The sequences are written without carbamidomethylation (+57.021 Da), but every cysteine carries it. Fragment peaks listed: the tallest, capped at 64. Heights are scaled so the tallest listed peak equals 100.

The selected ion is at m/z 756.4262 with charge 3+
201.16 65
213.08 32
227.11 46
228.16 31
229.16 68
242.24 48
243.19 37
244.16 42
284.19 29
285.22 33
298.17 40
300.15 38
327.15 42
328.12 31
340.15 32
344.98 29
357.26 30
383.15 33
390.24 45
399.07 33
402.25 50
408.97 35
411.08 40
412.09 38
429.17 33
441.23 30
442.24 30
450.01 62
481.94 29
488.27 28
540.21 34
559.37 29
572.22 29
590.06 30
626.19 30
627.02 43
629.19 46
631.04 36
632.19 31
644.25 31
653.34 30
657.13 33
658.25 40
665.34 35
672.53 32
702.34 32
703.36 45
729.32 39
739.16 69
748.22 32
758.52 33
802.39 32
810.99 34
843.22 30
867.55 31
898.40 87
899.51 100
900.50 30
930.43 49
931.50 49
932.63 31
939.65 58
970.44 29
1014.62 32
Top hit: M(ox)ELQLALDLVNIPEAIELVK (90%)
PTMs: oxidation on M1 | Chemical formula: C102H175N23O32S | Calculated monoisotopic mass: 2266.2494 Da | Matched intensity: 16% | Bond coverage: 8 of 19 | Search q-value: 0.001 | From protein: 3-hexulose-6-phosphate synthase (hxlA, P42405) | Protein positions: 1-20 | Protein's organism: Bacillus subtilis | Order not fixed by the main ion series: M1-L3, Q4-A6, L7-D8, L9-V10, P13-E14, A15-I16, E17-K20
Peak labels:
mz,ion
390.24,b3
488.27,y4
572.22,b10^2
629.19,b11^2
672.53,y6
702.34,b6
898.40,y8
930.43,b8
939.65,y17^2

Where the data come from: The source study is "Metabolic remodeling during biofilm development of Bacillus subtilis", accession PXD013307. The biological material was derived from Bacillus subtilis subsp. subtilis NCIB 3610 = ATCC 6051 = DSM 10. Experimental condition: strain: NCIB 3610; material: pellicle biofilm cells; time: 28 h. Proteolytic enzyme: trypsin. The experiment used HCD for fragmentation. MS2 resolution: low (0.5 m/z tolerance).